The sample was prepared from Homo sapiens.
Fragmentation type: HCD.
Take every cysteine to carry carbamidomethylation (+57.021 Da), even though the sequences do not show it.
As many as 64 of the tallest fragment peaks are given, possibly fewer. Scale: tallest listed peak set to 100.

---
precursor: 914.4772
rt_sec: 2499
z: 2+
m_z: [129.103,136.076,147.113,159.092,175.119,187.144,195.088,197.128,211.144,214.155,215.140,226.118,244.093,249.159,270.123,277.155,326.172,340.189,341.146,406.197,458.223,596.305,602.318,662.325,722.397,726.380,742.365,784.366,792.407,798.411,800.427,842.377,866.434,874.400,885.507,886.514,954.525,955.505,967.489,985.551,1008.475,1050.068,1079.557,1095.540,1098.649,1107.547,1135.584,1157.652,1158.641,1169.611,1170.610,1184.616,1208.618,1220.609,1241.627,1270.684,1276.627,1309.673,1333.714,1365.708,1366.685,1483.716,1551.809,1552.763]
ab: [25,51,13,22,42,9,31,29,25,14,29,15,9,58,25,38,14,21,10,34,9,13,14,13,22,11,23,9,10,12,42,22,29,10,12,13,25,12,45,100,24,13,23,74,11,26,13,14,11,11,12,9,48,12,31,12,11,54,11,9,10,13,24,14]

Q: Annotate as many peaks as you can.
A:
y1 +R 175.119
y7 866.434
y8 +T 967.489
y9 +Q 1095.540
y10 +L 1208.618
y11 +T 1309.673
y13 +EL 1551.809
b2 +YI 277.155
b3 +E 406.197
y10-NH3^2 596.305
b5-H2O 602.318
a2 249.159
immonium Y 136.076

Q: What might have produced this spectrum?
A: {"YIELTLQTYQEALSR": 0.99}

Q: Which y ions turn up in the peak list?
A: y1, y7, y8, y9, y10, y11 and y13.

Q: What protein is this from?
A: Small ribosomal subunit protein mS22 (MRPS22, P82650), residues 341 to 355.